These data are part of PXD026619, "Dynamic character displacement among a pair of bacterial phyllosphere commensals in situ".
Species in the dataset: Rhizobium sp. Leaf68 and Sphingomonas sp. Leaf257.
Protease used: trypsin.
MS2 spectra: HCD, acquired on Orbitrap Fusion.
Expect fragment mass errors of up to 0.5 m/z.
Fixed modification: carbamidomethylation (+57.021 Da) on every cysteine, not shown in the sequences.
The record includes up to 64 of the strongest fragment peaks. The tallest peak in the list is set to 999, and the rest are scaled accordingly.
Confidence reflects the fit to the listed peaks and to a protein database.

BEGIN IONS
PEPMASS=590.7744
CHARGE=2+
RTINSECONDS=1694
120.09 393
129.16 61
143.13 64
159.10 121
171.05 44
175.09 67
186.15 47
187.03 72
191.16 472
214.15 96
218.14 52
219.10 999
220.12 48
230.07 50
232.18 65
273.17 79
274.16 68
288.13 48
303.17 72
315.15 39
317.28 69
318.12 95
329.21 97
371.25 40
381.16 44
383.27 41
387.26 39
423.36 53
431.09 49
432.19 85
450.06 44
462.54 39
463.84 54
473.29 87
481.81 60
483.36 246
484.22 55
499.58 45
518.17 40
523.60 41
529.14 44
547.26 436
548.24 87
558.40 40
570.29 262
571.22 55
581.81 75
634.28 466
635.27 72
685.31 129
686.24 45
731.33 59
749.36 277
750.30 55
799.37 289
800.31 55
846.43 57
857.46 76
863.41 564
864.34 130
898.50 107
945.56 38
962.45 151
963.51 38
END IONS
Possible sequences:
1. FAVNDSPM(+15.99)AGR (confidence 99%)
Modifications: oxidation on M8
Monoisotopic mass: 1179.5343 Da
Error: -0.0 ppm
Explained intensity: 56%
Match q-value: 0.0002
Observed mass: 1179.534 Da
Peaks accounted for: 175.09 (y1) | 191.16 (a2) | 214.15 (y2-H2O) | 219.10 (b2) | 232.18 (y2) | 303.17 (y3) | 318.12 (b3) | 450.06 (y4) | 481.81 (y9^2+) | 547.26 (y5) | 548.24 (y5 iso1) | 581.81 (precursor-H2O^2+) | 634.28 (y6) | 635.27 (y6 iso1) | 749.36 (y7) | 750.30 (y7 iso1) | 846.43 (y8-NH3) | 863.41 (y8) | 864.34 (y8 iso1) | 962.45 (y9) | 963.51 (y9 iso1)